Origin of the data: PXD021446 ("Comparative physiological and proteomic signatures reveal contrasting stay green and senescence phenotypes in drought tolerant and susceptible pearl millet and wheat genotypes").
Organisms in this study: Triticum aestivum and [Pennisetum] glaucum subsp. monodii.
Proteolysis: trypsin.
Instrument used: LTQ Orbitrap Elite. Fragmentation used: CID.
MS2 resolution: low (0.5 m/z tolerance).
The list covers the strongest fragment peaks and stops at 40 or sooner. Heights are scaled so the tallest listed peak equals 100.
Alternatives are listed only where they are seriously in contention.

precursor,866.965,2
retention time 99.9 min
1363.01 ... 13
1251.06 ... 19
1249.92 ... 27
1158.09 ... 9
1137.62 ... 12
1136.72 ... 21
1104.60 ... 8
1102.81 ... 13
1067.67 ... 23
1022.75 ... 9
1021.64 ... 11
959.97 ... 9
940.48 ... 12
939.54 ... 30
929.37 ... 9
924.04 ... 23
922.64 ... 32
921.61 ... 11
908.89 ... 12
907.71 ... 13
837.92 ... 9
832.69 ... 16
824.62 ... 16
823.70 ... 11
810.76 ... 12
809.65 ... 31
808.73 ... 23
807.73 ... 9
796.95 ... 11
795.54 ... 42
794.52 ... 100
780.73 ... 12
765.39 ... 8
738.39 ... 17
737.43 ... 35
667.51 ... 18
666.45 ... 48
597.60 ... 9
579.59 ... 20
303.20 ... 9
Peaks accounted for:
303.20 → y2
666.45 → y5
737.43 → y6
794.52 → y7
907.71 → y8
1021.64 → y9
1136.72 → y10
1249.92 → y11
1363.01 → y12
597.60 → b6
939.54 → b9
1067.67 → b11
809.65 → b8-NH3
921.61 → b9-H2O
922.64 → b9-NH3
579.59 → y4 or b6-H2O
667.51 → y5 13C
738.39 → y6 13C
795.54 → y7 13C
810.76 → b8-NH3 13C
940.48 → b9 13C
1137.62 → y10 13C
1251.06 → y11 13C
Putative IDs:
1. GVDVILDNIGASYLQR (firm)
Modifications: none | Calculated mass: 1731.9155 Da | Matched intensity: 73% | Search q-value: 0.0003